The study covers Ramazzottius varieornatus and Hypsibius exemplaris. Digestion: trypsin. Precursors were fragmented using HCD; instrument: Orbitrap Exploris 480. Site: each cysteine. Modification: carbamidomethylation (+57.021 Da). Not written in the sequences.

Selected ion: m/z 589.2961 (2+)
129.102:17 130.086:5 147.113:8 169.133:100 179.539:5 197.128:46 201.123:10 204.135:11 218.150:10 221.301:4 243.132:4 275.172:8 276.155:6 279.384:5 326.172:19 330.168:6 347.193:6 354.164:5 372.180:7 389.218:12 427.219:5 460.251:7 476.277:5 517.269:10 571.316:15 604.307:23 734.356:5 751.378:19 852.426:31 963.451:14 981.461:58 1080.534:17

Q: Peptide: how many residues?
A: Residues: 12.

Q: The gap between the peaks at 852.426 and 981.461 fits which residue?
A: The step is 129.035; glutamate (E) has residue mass 129.043 and matches it.

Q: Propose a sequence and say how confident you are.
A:
1. PVETFSGANAGK 99%

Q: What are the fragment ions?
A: 129.102 y1-H2O; 130.086 y1-NH3; 147.113 y1; 169.133 a2; 197.128 b2; 204.135 y2; 275.172 y3; 326.172 b3; 330.168 VET internal; 372.180 y4-NH3; 389.218 y4; 427.219 b4; 460.251 y5; 517.269 y6; 604.307 y7; 734.356 y8-NH3; 751.378 y8; 852.426 y9; 963.451 y10-H2O; 981.461 y10; 1080.534 y11

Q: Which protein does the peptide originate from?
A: Thioredoxin (RvY_10798-1, A0A1D1VMY1, Ramazzottius varieornatus), residues 88 to 99.

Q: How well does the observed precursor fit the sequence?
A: By calculation the m/z is 589.2960, which means an error of +0.1 ppm.

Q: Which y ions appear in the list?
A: y1, y2, y3, y4, y5, y6, y7, y8, y9, y10 and y11.